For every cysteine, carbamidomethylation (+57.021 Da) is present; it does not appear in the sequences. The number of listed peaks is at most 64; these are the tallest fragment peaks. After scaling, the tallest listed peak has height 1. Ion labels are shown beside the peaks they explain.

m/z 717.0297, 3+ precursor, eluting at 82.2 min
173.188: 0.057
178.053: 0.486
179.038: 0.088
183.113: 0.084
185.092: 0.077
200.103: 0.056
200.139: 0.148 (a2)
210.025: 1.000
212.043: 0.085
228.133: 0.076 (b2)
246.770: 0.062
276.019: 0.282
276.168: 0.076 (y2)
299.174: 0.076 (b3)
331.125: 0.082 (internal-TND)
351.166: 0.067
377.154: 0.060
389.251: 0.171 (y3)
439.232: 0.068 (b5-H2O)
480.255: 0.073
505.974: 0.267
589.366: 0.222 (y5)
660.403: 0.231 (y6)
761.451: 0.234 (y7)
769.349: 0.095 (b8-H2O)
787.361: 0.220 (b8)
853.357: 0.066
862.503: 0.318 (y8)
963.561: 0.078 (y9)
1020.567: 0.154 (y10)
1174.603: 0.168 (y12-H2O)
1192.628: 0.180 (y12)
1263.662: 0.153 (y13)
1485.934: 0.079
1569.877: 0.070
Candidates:
1) QVASATNDVAGDGTTTATVLTR: confident, 99%
Modified residues: none
Molecular formula: C87H149N27O36
Monoisotopic mass: 2148.0659 Da
Intensity explained: 48%
Backbone bonds with an ion: 13 of 21
Order not fixed by the main ion series: Q1-V2, S4-D8, G11-D12, T18-V19, T21-R22

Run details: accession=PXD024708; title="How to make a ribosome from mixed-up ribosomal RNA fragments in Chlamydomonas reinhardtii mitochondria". The sample was taken from Chlamydomonas reinhardtii. Peptides were produced with trypsin as the protease. The experiment used Q Exactive as its mass spectrometer.